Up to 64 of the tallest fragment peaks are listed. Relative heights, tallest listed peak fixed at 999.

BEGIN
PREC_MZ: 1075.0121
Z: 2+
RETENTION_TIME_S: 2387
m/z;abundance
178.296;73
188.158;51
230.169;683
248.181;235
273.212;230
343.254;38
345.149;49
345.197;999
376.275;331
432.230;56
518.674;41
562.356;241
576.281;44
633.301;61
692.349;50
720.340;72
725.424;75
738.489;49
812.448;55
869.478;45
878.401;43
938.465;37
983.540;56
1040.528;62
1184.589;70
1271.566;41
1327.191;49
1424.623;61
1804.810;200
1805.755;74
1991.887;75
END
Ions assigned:
376.28,y1
562.36,y2
725.42,y3
812.45,y4
869.48,y5
1040.53,y8
1184.59,y10
1804.81,y18
345.20,b1
432.23,b2
576.28,b4
633.30,b5
720.34,b6
878.40,b8
1424.62,b16
230.17,whole tag
Match: [TMT6plex]-N[Deamidated]SGSGSTGSGSGGGGSYWK[TMT6plex] (very high)
Calculated monoisotopic mass: 2148.0125 Da
Mass error: -1.3 ppm
Intensity explained: 73%
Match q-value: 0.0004
Protein: Microtubule cross-linking factor 3 (Mtcl3, Q6NZL0)
Protein positions: 232-250
Measured neutral mass: 2148.010 Da
Order not shown by the fragments: G3-S4, T7-G8, G10-S11

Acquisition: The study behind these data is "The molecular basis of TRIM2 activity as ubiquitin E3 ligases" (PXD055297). Species in the dataset: Homo sapiens and Mus musculus. The sample: method: TMT isobaric labelling, high pH reversed-phase fractionation, nanoLC-MS/MS DDA; fraction: fraction 10. Protein digestion was performed with trypsin. Ion dissociation was performed by HCD.